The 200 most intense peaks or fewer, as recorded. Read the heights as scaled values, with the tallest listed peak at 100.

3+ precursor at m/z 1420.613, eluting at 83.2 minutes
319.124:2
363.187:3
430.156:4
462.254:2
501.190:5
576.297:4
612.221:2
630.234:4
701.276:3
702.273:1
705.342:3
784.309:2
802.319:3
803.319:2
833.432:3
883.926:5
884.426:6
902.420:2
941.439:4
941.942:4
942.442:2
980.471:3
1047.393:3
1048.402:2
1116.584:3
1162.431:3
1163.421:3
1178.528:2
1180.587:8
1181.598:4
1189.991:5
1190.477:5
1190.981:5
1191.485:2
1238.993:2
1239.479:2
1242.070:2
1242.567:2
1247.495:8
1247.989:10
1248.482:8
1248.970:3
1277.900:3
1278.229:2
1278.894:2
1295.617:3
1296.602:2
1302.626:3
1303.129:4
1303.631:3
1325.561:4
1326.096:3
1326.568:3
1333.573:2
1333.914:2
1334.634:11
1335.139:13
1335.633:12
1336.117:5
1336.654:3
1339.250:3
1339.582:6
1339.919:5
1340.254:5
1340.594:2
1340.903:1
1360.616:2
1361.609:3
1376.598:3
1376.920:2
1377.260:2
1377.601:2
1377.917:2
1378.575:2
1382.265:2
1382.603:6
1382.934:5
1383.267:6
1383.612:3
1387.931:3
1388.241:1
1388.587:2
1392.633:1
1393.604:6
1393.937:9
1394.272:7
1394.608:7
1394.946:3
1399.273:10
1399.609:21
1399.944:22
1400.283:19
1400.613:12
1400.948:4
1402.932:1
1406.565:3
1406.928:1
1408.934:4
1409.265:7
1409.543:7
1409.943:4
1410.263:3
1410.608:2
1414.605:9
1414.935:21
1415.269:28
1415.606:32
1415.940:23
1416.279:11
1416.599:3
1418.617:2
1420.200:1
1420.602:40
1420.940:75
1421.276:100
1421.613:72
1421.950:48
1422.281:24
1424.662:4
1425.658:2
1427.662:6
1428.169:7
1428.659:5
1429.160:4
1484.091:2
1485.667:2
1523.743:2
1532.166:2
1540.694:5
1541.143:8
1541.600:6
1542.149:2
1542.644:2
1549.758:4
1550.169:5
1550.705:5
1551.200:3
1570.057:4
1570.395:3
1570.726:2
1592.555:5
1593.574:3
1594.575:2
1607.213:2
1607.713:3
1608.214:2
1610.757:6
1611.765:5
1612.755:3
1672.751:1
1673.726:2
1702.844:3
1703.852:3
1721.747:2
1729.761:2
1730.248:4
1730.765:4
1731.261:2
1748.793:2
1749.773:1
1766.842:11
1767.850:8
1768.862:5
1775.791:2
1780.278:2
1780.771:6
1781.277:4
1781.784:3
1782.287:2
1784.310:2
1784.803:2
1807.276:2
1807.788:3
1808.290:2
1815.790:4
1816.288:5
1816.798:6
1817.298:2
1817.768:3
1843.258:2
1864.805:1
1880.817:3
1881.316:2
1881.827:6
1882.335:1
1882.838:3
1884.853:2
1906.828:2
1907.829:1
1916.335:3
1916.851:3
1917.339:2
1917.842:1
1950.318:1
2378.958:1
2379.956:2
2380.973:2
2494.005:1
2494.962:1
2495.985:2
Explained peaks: 363.187 y(3) +ESK, 462.254 y(4) +V, 576.297 y(5) +N, 705.342 y(6) +E, 833.432 y(7) +K, 980.471 y(8) +M(+15.99), 1180.587 y(10) +TV, 1295.617 y(11) +D, 1424.662 y(12) +E, 1523.743 y(13) +V, 1610.757 y(14) +S, 1766.842 y(16) +GV, 883.926 y(16)^2+, 941.439 y(17)^2+ +D, 1242.070 y(22)^2+, 1334.634 y(24)^2+ +GK, 1427.662 y(26)^2+ +AD, 1607.213 y(29)^2+ +DED, 1672.751 y(30)^2+ +M, 1729.761 y(31)^2+ +N, 1780.278 y(32)^2+ +T, 1815.790 y(33)^2+ +A, 1339.250 y(37)^3+, 1382.265 y(38)^3+ +E, 430.156 b(4), 501.190 b(5) +A, 630.234 b(6) +E, 701.276 b(7) +A, 802.319 b(8) +T, 1047.393 b(10) +NM, 1162.431 b(11) +D, 1592.555 b(15), 2378.958 b(22), 1189.991 b(22)^2+, 2494.005 b(23) +D, 1247.495 b(23)^2+, 1116.584 y(10)-CH4SO, 1702.844 y(16)-CH4SO, 1302.626 y(24)-CH4SO^2+, 1540.694 y(28)-H2O^2+, 1807.276 y(33)-NH3^2+, 1906.828 y(35)-H2O^2+, 612.221 b(6)-H2O, 784.309 b(8)-H2O, 1238.993 b(23)-NH3^2+, 1399.273 parent-CH4SO^3+, 1414.605 parent-H2O^3+, 1420.602 parent^3+, 702.273 b(7) 13C, 803.319 b(8) 13C, 884.426 y(16)^2+ 13C, 941.942 y(17)^2+ 13C, 942.442 y(17)^2+ 13C2, 1048.402 b(10) 13C, 1181.598 y(10) 13C, 1242.567 y(22)^2+ 13C, 1247.989 b(23)^2+ 13C, 1248.482 b(23)^2+ 13C2, 1303.129 y(24)-CH4SO^2+ 13C, 1303.631 y(24)-CH4SO^2+ 13C2, 1335.139 y(24)^2+ 13C, 1335.633 y(24)^2+ 13C2, 1339.582 y(37)^3+ 13C, 1339.919 y(37)^3+ 13C2, 1340.254 y(37)^3+ 13C3, 1382.603 y(38)^3+ 13C, 1382.934 y(38)^3+ 13C2, 1383.267 y(38)^3+ 13C3, 1399.609 parent-CH4SO^3+ 13C, 1399.944 parent-CH4SO^3+ 13C2, 1400.283 parent-CH4SO^3+ 13C3, 1414.935 parent-H2O^3+ 13C, 1415.269 parent-H2O^3+ 13C2, 1415.606 parent-H2O^3+ 13C3, 1420.940 parent^3+ 13C, 1421.276 parent^3+ 13C2, 1421.613 parent^3+ 13C3, 1425.658 y(12) 13C, 1428.169 y(26)^2+ 13C, 1428.659 y(26)^2+ 13C2, 1429.160 y(26)^2+ 13C3, 1607.713 y(29)^2+ 13C, 1608.214 y(29)^2+ 13C2, 1611.765 y(14) 13C, 1612.755 y(14) 13C2, 1703.852 y(16)-CH4SO 13C, 1767.850 y(16) 13C, 1768.862 y(16) 13C2, 1780.771 y(32)^2+ 13C, 1781.277 y(32)^2+ 13C2, 1781.784 y(32)^2+ 13C3, 1807.788 y(33)-NH3^2+ 13C, 1808.290 y(33)-NH3^2+ 13C2, 1816.288 y(33)^2+ 13C, 1816.798 y(33)^2+ 13C2, 1817.298 y(33)^2+ 13C3, 2379.956 b(22) 13C, 2380.973 b(22) 13C2
Proposed peptide: DEGQAEATNMDEDADGKKEQTDDGVSVEDTVM(+15.99)KENVESK - very strong
Calculated monoisotopic mass: 4258.8125 Da | Matched intensity: 67% | Bond coverage: 26 of 38 | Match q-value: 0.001 | Measured neutral mass: 4258.817 Da

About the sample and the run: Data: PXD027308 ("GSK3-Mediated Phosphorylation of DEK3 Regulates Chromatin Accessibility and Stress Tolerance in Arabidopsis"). Taxonomy: Arabidopsis thaliana. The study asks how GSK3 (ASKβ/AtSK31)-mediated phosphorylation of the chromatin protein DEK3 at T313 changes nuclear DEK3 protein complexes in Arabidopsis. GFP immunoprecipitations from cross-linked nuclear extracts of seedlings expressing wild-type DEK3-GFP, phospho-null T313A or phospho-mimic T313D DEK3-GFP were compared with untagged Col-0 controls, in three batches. The sample: material: seedling nuclei; time: 10 days old; genotype: DEK3-GFP wild type; treatment: GFP immunoprecipitation; extract: anti-GFP pull-down of cross-linked nuclear extract. Proteolytic enzyme: trypsin. Instrument used: Q Exactive. Fragmentation used: HCD.